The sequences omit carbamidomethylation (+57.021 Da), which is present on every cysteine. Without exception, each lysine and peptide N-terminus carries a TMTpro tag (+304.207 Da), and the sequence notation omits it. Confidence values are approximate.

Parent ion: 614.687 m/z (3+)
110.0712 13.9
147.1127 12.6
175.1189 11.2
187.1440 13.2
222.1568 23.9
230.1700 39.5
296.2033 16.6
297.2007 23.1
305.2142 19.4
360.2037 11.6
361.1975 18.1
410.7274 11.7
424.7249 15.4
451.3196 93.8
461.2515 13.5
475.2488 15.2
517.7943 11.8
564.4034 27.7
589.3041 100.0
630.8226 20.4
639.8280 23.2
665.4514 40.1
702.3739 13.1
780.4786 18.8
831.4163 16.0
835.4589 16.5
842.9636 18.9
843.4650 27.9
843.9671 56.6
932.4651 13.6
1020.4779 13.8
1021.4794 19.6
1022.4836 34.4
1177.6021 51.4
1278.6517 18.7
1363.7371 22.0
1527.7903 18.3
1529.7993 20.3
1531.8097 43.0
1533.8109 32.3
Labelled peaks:
y1 451.3196
y2 564.4034
y3 665.4514
y4 780.4786
y9^3 461.2515
b3^2 360.2037
b4^2 424.7249
b5^2 475.2488
b7 1177.6021
b7^2 589.3041
b8 1278.6517
b8^2 639.8280
y9-18 1363.7371
b3-17 702.3739
b4-17 831.4163
b5-17 932.4651
b8-18^2 630.8226
cleaved tag 305.2142
Best hit: REEETLDTIK
Assignment confidence: 0.99
Formula: C67[13C]14H138N16[15N]4O27
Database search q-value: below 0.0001
Residues the ladder does not order: none

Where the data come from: Sampled organism(s): Homo sapiens. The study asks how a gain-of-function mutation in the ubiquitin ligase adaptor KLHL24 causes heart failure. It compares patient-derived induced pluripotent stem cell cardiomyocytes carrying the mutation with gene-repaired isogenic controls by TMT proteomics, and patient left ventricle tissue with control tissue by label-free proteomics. Digestion: trypsin. Instrument: Orbitrap Exploris 480, HCD.